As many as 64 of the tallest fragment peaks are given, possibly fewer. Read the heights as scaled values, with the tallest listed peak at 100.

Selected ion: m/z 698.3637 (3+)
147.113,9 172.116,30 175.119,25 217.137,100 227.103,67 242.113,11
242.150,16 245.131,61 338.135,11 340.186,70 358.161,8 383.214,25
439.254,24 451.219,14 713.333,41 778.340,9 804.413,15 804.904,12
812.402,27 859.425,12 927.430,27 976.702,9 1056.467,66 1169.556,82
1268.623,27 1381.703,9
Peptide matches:
#1 MLLQPELVLEDVSQDHAR (99%)
Chemical formula: C90H149N25O30S | Monoisotopic mass: 2092.0623 Da | Precursor mass error: +3.3 ppm | Intensity explained: 87% | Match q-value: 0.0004 | Protein's organism: Cajanus cajan | Neutral mass: 2092.069 Da | Order not fixed by the main ion series: M1-L2, L3-Q4, P5-E6, S13-D15, H16-A17
Ion assignments: {"y1 +R": 175.12, "y3 +HA": 383.21, "y6 +SQD": 713.33, "y7 +V": 812.40, "y8 +D": 927.43, "y9 +E": 1056.47, "y10 +L": 1169.56, "y11 +V": 1268.62, "y12 +L": 1381.70, "y14++ +PE": 804.41, "b2 +ML": 245.13, "y15-H2O++": 859.43, "a2": 217.14, "int(PE)": 227.10, "int(LQ)": 242.15, "int(PEL)": 340.19, "int(LED)": 358.16, "int(PELV)": 439.25}

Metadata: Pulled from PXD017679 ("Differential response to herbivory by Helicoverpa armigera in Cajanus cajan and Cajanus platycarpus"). Taxon: Cajanus cajan. The sample: material: leaf. The peptides come from proteins digested with trypsin. Recorded on Q Exactive HF.